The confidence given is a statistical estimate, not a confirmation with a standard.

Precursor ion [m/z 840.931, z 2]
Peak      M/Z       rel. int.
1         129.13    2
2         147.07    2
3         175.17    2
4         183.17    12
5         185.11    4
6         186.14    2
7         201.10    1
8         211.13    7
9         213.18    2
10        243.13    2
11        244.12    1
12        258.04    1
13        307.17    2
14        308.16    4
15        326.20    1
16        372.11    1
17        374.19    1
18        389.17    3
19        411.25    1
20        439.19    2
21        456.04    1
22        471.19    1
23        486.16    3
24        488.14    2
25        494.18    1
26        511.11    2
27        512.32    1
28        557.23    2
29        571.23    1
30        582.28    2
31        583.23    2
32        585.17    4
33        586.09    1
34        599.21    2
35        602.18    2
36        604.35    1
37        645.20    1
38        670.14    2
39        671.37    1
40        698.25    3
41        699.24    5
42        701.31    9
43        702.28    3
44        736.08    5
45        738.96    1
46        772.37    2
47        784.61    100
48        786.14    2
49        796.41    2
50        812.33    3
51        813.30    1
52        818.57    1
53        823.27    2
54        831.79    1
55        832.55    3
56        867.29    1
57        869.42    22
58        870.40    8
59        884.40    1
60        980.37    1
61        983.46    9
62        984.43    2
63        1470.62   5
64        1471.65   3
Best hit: LPPMC[+57.0215]VNPAPGGTITR
Assignment confidence: confident
Elemental formula: C72H121N21O21S2
Matched intensity: 71%
Bonds covered: 8 of 15
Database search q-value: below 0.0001
Observed mass: 1679.847 Da
Order not fixed by the main ion series: M4-V6, P10-T13, I14-R16
Labelled peaks:
y3: 389.17
y7: 701.31
y8: 772.37
y9: 869.42
y10: 983.46
y14: 1470.62
y14++: 736.08
y15++: 784.61
b2: 211.13
b3: 308.16
b6: 698.25
b7: 812.33
b9: 980.37
a2: 183.17
y7 isotope: 702.28
b7 isotope: 813.30
y9 isotope: 870.40
y10 isotope: 984.43
y14 isotope: 1471.65

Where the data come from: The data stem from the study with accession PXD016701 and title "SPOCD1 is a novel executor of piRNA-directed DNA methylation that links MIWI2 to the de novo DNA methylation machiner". Derived from Mus musculus. The study asks how the piRNA-guided protein MIWI2 directs de novo DNA methylation of young transposable elements in male foetal germ cells. Anti-HA affinity purifications from foetal testes of mice carrying HA-tagged SPOCD1 were compared with the same purification from wild-type testes to find SPOCD1-associated proteins, with lysates treated with benzonase. The peptides result from digestion with trypsin. Run on Orbitrap Fusion Lumos, fragmented with HCD. Low-resolution MS/MS; allow 0.5 m/z on fragment masses.